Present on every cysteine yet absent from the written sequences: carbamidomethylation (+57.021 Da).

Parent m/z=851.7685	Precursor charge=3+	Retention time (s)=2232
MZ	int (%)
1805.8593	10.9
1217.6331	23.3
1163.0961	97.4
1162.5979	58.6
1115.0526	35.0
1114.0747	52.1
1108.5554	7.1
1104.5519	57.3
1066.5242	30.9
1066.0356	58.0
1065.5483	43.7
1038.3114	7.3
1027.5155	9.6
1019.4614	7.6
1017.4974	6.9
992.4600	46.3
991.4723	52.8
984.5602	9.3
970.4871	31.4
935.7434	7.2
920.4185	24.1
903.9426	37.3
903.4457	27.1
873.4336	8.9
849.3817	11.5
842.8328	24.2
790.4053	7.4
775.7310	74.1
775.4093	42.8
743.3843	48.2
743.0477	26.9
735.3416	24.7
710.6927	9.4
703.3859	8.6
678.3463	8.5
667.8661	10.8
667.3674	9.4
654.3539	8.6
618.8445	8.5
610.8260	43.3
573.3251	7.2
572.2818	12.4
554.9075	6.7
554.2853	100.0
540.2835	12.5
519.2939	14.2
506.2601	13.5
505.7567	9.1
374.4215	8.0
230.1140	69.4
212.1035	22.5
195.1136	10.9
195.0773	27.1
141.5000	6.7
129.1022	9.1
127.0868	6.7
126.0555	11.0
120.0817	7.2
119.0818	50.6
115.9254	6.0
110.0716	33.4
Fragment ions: y4 572.28 | y5 735.34 | y6 849.38 | y7 920.42 | y8 991.47 | y9 1104.55 | y10 1217.63 | y14^2 790.41 | y16^2 903.45 | y19^2 1065.55 | y20^2 1114.07 | y20^3 743.05 | y21^2 1162.60 | b2 230.11 | b2-H2O 212.10 | PPPNL internal 519.29 | imm. H 110.07 | y20^3+i 743.38 | y16^2+i 903.94 | y21^2+i 1163.10
Plausible peptides:
#1 TQPPPNLPEGPAHILAANYYYAR: 0.99
Modified residues: none
Formula: C118H173N31O33
Mass error: +1.0 ppm
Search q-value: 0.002
From protein: NADH dehydrogenase [ubiquinone] 1 alpha subcomplex subunit 7 (ANN_20676, A0ABQ8SDM2)
Protein's organism: Periplaneta americana
Neutral mass: 2552.284 Da

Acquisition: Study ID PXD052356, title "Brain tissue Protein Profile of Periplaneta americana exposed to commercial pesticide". The material is from Periplaneta americana. Sample details: material: brain tissue; treatment: commercial pesticide (Laxman Rekha). Proteins were digested with trypsin. Instrument and fragmentation method: Q Exactive, HCD.